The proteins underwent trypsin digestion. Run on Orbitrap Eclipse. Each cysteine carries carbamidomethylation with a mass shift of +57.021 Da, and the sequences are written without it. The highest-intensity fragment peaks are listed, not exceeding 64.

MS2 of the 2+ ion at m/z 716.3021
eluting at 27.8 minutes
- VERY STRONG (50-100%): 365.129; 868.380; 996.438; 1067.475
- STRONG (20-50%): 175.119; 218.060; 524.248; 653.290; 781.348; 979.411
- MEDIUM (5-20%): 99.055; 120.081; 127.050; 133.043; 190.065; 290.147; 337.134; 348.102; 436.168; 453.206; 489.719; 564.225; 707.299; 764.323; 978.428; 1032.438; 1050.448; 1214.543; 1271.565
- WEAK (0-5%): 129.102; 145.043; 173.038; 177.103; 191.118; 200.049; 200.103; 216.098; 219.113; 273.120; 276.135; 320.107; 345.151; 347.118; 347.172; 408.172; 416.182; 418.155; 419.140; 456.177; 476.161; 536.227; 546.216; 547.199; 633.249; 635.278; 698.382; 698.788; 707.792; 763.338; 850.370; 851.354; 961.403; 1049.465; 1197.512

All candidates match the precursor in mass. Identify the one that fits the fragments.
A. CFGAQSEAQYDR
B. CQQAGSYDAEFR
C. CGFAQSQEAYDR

Final answer: C, CGFAQSQEAYDR.

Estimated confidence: very strong, 99%
Peak labels: imm. F 120.081; a1 133.043; y1 175.119; a2 190.065; FA-CO internal 191.118; b2-H2O 200.049; AQ internal 200.103; QS internal 216.098; b2 218.060; FA internal 219.113; y2-NH3 273.120; GFA internal 276.135; y2 290.147; a3 337.134; b3-H2O 347.118; FAQ internal 347.172; b3 365.129; a4 408.172; b4-H2O 418.155; b4 436.168; y3 453.206; y8-H2O++ 489.719; y4 524.248; a5 536.227; b5-H2O 546.216; b5-NH3 547.199; b5 564.225; b6-H2O 633.249; y5-H2O 635.278; y5 653.290; precursor-H2O++ 707.299; precursor-NH3++ 707.792; y6-H2O 763.338; y6-NH3 764.323; y6 781.348; y7-H2O 850.370; y7-NH3 851.354; y7 868.380; y8-H2O 978.428; y8 996.438; y9-H2O 1049.465; y9-NH3 1050.448; y9 1067.475; y10-NH3 1197.512; y10 1214.543; y11 1271.565